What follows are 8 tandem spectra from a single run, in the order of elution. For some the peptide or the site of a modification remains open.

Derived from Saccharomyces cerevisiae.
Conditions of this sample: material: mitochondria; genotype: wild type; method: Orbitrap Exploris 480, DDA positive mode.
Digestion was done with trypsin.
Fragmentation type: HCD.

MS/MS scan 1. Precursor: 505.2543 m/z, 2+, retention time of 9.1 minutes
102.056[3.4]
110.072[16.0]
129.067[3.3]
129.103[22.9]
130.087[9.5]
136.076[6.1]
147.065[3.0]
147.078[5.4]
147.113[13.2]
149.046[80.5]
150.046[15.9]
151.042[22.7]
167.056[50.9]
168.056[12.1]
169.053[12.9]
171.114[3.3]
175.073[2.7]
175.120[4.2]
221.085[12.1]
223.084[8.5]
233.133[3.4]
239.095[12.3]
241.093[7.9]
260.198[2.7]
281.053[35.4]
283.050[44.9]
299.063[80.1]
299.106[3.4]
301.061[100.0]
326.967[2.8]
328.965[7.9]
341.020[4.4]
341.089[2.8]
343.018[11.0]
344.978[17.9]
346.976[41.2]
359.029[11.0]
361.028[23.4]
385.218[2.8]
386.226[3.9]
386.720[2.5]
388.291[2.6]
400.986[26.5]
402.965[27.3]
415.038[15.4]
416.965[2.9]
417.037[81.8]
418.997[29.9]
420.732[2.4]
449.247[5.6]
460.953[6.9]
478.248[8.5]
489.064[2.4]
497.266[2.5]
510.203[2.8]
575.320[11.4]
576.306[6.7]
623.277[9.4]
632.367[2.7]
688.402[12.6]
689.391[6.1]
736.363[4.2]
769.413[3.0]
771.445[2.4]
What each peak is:
- 147.11: y1 +K
- 260.20: y2 +I
- 575.32: y5 +SNN
- 688.40: y6 +L
- 175.07: b2 +SS
- 129.10: y1-H2O
- 130.09: y1-NH3
- 147.08: a2
Top hit: SSM(ox)LSNNIK
Match confidence: 90%
Molecular formula: C40H72N12O16S
Organism: Saccharomyces cerevisiae
Neutral mass: 1008.494 Da

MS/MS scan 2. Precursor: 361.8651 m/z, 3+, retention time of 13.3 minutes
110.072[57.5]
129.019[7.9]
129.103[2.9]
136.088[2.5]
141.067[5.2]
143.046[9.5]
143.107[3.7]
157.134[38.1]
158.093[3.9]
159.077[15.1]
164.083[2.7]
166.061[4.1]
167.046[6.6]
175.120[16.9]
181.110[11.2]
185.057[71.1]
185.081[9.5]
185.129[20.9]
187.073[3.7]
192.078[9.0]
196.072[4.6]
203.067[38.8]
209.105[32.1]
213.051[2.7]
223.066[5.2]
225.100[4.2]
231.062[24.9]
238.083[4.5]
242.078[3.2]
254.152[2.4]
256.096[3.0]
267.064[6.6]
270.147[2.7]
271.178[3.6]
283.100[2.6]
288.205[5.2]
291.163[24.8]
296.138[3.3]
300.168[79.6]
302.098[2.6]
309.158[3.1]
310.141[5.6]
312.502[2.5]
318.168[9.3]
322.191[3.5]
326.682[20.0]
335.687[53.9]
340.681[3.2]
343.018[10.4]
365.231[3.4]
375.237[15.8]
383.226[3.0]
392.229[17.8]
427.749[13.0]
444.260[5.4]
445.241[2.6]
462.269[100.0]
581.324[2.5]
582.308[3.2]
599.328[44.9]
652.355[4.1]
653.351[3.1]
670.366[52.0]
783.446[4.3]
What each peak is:
- 254.15: y4++
- 670.37: y5 +Y
- 335.69: y5++
- 783.45: y6 +L
- 392.23: y6++
- 129.10: y1-H2O
- 653.35: y5-NH3
Top hit: NWLYRFGK
Match confidence: 85%
Molecular formula: C53H74N14O11
Organism: Saccharomyces cerevisiae
Neutral mass: 1082.573 Da
Probably co-isolated: DDALAHSSIR [z=3] - y1 175.12, b2 231.06, b3 302.10, y3 375.24, y4 462.27, y5 599.33

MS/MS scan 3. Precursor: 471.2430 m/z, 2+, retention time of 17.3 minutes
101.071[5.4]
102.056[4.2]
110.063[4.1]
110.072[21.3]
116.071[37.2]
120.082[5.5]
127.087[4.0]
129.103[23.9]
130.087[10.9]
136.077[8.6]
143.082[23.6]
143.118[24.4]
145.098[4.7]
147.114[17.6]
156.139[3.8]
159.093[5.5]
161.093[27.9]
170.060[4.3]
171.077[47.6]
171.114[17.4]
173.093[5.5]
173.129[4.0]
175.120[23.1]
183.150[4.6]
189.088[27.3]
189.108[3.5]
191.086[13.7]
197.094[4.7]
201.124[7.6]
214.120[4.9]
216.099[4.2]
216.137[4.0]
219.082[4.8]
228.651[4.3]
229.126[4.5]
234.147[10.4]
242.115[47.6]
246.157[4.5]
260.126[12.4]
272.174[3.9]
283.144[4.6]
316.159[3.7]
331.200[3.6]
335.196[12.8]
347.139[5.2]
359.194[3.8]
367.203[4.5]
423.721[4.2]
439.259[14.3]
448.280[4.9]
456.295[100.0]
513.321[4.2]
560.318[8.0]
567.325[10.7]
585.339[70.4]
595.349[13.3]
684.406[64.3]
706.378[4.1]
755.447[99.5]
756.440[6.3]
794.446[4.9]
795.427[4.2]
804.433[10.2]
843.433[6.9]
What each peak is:
- 147.11: y1 +K
- 234.15: y2 +S
- 335.20: y3 +T
- 448.28: y4 +I
- 595.35: y5 +F
- 794.45: y7 +AQ
- 219.08: b2 +M(ox)A
- 347.14: b3 +Q
- 129.10: y1-H2O
- 130.09: y1-NH3
- 216.14: y2-H2O
- 706.38: y6-NH3
- 283.14: b3-CH4SO
- 191.09: a2
- 101.07: Imm-Q
- 120.08: Imm-F
Top hit: M(ox)AQFITSK
Match confidence: 90%
Molecular formula: C41H68N10O13S
Organism: Saccharomyces cerevisiae
Neutral mass: 940.471 Da

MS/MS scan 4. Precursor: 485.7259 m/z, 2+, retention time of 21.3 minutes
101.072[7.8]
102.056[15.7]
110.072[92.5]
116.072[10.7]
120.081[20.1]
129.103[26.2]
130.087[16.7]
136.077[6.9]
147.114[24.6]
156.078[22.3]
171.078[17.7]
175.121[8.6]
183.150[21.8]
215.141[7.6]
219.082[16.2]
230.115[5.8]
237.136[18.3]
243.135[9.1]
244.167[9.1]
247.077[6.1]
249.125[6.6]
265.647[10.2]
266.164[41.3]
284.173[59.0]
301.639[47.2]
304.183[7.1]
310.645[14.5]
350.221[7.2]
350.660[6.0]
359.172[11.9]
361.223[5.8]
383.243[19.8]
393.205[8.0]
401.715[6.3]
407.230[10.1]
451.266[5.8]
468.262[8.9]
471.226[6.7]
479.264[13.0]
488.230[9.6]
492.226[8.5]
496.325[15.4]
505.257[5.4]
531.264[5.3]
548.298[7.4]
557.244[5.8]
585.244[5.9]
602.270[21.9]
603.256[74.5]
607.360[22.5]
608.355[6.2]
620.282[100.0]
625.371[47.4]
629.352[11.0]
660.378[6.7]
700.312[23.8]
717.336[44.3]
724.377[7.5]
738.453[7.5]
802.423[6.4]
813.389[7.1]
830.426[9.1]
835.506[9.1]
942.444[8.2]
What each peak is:
- 147.11: y1 +K
- 407.23: y3 +PY
- 724.38: y6 +AVM(ox)
- 247.08: b2 +DM
- 129.10: y1-H2O
- 130.09: y1-NH3
- 219.08: a2
- 136.08: Imm-Y
Top hit: DMAVM(ox)PYK
Match confidence: 85%
Molecular formula: C42H67N9O13S2
Organism: Saccharomyces cerevisiae
Neutral mass: 969.437 Da

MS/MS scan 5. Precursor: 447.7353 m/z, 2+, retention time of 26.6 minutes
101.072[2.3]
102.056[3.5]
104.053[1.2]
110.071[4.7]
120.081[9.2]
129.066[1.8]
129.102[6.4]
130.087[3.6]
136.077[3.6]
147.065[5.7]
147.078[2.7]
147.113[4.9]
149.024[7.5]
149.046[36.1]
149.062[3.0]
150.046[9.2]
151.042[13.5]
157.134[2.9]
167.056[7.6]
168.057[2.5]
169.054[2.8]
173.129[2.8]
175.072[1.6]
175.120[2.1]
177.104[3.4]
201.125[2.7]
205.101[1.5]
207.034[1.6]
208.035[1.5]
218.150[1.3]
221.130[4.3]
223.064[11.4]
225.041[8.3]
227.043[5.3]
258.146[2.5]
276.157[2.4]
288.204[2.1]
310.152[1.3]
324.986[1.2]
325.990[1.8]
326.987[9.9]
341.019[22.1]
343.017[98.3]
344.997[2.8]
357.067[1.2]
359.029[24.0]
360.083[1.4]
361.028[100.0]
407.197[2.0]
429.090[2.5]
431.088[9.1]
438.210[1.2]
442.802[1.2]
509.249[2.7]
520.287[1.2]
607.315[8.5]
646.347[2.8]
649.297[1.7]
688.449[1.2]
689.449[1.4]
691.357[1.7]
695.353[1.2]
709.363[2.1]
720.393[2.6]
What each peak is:
- 147.11: y1 +K
- 276.16: y2 +E
- 407.20: y3 +M
- 520.29: y4 +L
- 607.32: y5 +S
- 720.39: y6 +I
- 175.07: b2 +SS
- 129.10: y1-H2O
- 130.09: y1-NH3
- 258.15: y2-H2O
- 147.08: a2
- 102.06: Imm-E
- 104.05: Imm-M
Top hit: SSISLMEK
Match confidence: 90%
Molecular formula: C37H67N9O14S
Organism: Saccharomyces cerevisiae
Neutral mass: 893.456 Da

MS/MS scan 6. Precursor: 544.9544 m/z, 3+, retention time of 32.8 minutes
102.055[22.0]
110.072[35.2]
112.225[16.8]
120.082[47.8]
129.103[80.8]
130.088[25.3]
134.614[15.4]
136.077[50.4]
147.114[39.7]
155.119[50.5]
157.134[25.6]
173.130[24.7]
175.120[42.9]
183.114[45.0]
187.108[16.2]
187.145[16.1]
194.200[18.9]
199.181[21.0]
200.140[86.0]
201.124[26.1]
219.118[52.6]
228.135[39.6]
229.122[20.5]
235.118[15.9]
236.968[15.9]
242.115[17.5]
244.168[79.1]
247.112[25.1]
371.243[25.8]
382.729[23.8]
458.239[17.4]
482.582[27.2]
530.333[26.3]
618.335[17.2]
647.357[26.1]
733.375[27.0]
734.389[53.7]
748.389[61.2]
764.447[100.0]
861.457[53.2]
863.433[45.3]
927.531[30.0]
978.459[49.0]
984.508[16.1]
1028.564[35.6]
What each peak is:
- 175.12: y1 +R
- 530.33: y4 +EIL
- 764.45: y6 +PH
- 382.73: y6++
- 1028.56: y8 +TY
- 247.11: b2 +M(ox)V
- 183.11: b2-CH4SO
- 219.12: a2
- 102.06: Imm-E
- 110.07: Imm-H
- 136.08: Imm-Y
Top hit: M(ox)VASTVTYPHEILR
Match confidence: 90%
Molecular formula: C72H117N19O22S
Organism: Saccharomyces cerevisiae
Neutral mass: 1631.841 Da

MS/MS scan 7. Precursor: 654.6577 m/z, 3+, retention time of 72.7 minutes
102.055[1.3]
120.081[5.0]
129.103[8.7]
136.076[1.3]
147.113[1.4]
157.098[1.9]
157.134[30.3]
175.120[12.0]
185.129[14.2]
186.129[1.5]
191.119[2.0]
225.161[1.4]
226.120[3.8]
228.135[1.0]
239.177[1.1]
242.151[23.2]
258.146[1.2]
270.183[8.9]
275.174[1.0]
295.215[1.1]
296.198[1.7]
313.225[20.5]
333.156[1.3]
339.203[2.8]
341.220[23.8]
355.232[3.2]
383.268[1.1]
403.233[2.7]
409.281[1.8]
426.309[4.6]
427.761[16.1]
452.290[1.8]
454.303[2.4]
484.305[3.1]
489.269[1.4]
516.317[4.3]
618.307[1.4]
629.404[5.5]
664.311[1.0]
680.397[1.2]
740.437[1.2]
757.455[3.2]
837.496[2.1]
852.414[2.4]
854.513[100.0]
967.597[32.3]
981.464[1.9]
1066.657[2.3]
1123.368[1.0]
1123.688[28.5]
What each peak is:
- 147.11: y1 +K
- 275.17: y2 +Q
- 489.27: y4 +DV
- 618.31: y5 +E
- 852.41: y7 +SF
- 981.46: y8 +E
- 333.16: b3 +AFN
- 129.10: y1-H2O
- 258.15: y2-NH3
- 664.31: b6-H2O
- 191.12: a2
- 102.06: Imm-E
- 120.08: Imm-F
- 136.08: Imm-Y
Top hit: AFNVSYLSVESFEDVQK
Match confidence: 90%
Molecular formula: C89H132N20O30
Organism: Saccharomyces cerevisiae
Neutral mass: 1960.951 Da

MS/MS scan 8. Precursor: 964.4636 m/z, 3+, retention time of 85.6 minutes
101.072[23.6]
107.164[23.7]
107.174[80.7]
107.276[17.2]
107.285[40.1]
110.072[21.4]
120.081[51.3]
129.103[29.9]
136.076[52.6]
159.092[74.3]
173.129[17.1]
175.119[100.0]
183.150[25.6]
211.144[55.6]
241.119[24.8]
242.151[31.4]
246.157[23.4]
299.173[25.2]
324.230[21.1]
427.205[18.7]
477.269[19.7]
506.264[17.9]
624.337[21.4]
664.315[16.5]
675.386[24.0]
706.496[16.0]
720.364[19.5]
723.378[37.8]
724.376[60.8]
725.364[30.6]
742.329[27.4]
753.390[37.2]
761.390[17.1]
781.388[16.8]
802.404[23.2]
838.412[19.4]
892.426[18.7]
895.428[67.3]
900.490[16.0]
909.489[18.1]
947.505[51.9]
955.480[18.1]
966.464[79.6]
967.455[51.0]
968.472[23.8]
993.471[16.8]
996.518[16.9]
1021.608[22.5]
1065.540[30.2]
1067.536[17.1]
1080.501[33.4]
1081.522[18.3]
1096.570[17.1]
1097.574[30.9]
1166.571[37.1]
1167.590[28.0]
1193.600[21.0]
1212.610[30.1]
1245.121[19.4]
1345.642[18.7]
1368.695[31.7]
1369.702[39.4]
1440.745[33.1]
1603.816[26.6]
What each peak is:
- 175.12: y1 +R
- 246.16: y2 +A
- 761.39: y7
- 892.43: y8 +M
- 993.47: y9 +T
- 1193.60: y11 +LS
- 742.33: b6
- 1080.50: b9 +PQI
- 101.07: Imm-Q
- 110.07: Imm-H
Top hit: M(ox)HQLSEPQIMSIASELSTMTIEGDAR
Match confidence: 80%
Could also be: MHQLSEPQIM(ox)SIASELSTMTIEGDAR [5%]
Organism: Saccharomyces cerevisiae
Neutral mass: 2890.369 Da